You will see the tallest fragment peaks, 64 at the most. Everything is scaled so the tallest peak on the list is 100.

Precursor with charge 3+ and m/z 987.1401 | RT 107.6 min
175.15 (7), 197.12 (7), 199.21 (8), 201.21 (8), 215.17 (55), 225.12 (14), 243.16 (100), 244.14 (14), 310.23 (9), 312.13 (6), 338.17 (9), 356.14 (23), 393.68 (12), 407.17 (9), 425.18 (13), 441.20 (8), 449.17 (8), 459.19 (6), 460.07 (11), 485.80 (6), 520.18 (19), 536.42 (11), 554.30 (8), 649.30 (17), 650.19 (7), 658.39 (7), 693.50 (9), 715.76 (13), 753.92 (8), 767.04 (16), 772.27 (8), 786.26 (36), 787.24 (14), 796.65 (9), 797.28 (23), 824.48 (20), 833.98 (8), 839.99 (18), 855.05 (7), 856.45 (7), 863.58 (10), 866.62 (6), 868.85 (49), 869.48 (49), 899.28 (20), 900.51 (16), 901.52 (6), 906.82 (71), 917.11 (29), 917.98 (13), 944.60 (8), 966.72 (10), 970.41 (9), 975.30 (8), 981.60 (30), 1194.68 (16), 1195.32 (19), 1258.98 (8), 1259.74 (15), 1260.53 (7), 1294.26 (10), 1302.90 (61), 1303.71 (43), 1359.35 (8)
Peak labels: [(175.15, "y1 +R"), (449.17, "y3 +C(+57.02)N"), (520.18, "y4 +A"), (649.30, "y5 +E"), (786.26, "y6 +H"), (393.68, "y6 2+"), (899.28, "y7 +L"), (970.41, "y8 +A"), (485.80, "y8 2+"), (536.42, "y9 2+ +T"), (693.50, "y12 2+ +AGW"), (767.04, "y13 2+ +F"), (824.48, "y14 2+ +D"), (917.11, "y15 2+ +K(+57.02)"), (966.72, "y16 2+ +V"), (715.76, "y18 3+ +VN"), (1194.68, "y21 2+ +GAD"), (796.65, "y21 3+"), (1258.98, "y22 2+ +E"), (839.99, "y22 3+"), (1302.90, "y23 2+ +S"), (868.85, "y23 3+"), (1359.35, "y24 2+ +I"), (906.82, "y24 3+"), (243.16, "b2 +EL"), (356.14, "b3 +I"), (338.17, "b3-H2O"), (425.18, "b4-H2O"), (554.30, "b5-H2O"), (797.28, "b8-H2O"), (215.17, "a2"), (225.12, "b2-H2O or y3 2+"), (650.19, "y5 isotope"), (787.24, "y6 isotope")]
Peptide call: ELISEGADVNVK(+57.02)DFAGWTALHEAC(+57.02)NR (prob. 0.85); alternatively none of these (prob. 0.15)
Modifications: carbamidomethylation on K12 and carbamidomethylation on C24
Chemical formula: C127H195N37O43S
Calculated mass: 2958.3930 Da
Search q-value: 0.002
Measured neutral mass: 2958.398 Da

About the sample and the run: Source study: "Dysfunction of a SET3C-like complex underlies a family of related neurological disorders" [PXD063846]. Origin (species): Mus musculus. Recorded for this sample: material: cells; treatment: bait: wild-type EGFP-ANKRD11. Proteins were subjected to digestion with trypsin. Note that fragmentation was by HCD. Expect fragment mass errors of up to 0.5 m/z.